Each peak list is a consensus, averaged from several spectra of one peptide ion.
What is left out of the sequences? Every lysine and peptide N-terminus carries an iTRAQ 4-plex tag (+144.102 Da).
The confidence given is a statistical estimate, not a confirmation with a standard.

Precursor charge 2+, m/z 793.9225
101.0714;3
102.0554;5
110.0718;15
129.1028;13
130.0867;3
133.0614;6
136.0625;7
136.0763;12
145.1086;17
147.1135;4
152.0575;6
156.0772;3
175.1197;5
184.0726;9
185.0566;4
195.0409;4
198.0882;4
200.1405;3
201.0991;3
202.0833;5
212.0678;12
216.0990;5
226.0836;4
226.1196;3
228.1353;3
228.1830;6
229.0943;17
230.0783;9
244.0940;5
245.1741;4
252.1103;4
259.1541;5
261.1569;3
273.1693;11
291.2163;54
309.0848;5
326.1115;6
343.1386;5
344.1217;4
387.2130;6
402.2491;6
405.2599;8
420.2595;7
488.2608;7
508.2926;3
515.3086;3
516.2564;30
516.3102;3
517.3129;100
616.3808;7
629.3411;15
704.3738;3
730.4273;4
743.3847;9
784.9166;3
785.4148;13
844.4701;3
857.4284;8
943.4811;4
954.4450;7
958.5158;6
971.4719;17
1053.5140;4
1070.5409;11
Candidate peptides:
  QNEINNNVPEK, 99%
PTMs: only the fixed ones | Monoisotopic mass: 1585.8304 Da | Share of listed intensity explained: 69% | Cleavages seen: 10 of 10 | Order not fixed by the main ion series: none
Explained peaks: 101.0714 -> Imm-Q, 102.0554 -> Imm-E, 145.1086 -> tag ion, 200.1405 -> internal-IN-CO, 201.0991 -> internal-NN-CO, 216.0990 -> internal-NE-CO, 226.0836 -> internal-NE-H2O, 228.1353 -> internal-IN, 229.0943 -> internal-NN, 244.0940 -> internal-NE, 245.1741 -> a1+, 273.1693 -> b1+, 291.2163 -> y1+, 343.1386 -> internal-NNN, 387.2130 -> b2+, 402.2491 -> y2-H2O+, 420.2595 -> y2+, 488.2608 -> a3+, 516.2564 -> b3+, 517.3129 -> y3+, 616.3808 -> y4+, 629.3411 -> b4+, 730.4273 -> y5+, 743.3847 -> b5+, 784.9166 -> parent-H2O++, 785.4148 -> parent-NH3++, 844.4701 -> y6+, 857.4284 -> b6+, 943.4811 -> a7+, 954.4450 -> b7-NH3+, 958.5158 -> y7+, 971.4719 -> b7+, 1053.5140 -> b8-NH3+, 1070.5409 -> b8+

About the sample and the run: This sample is of Plasmodium falciparum origin. The peptide ions were fragmented by HCD.